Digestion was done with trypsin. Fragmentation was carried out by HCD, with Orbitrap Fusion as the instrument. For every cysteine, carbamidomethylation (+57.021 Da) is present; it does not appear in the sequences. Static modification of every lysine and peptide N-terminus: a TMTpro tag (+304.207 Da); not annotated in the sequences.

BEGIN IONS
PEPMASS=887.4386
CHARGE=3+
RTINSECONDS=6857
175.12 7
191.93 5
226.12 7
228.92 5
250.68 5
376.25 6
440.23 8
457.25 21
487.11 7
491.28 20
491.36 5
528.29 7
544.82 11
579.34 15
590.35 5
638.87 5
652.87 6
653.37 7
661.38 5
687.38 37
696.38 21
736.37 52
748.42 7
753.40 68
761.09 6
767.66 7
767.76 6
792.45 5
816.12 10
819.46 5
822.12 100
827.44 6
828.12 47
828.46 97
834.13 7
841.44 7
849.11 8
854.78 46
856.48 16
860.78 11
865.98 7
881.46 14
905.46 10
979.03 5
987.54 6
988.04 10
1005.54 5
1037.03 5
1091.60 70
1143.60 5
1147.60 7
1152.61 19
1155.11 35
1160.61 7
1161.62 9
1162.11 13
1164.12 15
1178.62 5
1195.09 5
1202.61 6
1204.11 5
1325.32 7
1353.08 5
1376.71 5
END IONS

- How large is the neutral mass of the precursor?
  A neutral mass of 2659.294 Da follows from (m/z − 1.00728) × 3.

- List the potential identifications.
  ADVASALRS(+79.97)FS(+79.97)PLQPGAAPQGR, 98%

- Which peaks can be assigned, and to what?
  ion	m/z
y1	175.12
internal PGA	226.12
b1	376.25
y4-NH3	440.23
y4	457.25
b2	491.28
y5	528.29
b8²⁺	544.82
b9-H3PO4²⁺	579.34
b3	590.35
b10-H3PO4²⁺	652.87
b10-H3PO4²⁺ iso1	653.37
b4	661.38
y8-NH3	736.37
b5	748.42
y8	753.40
b6	819.46
b13-H3PO4²⁺	841.44
precursor-H3PO4³⁺	854.78
y9	881.46
b14-H3PO4²⁺	905.46
y11	1091.60
y12-H3PO4	1160.61
y12-H3PO4 iso1	1161.62

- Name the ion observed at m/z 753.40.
  The annotation at m/z 753.40 is y8, which stands for the last 8 residues (PGAAPQGR), charge 1+.

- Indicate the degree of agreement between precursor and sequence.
  Against the calculated m/z of 887.4355, the error is +3.5 ppm.

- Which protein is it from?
  Autophagy-related protein 9A (Atg9a, Q68FE2), residues 646 to 667.

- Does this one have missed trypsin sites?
  Uncut after R8; total 1.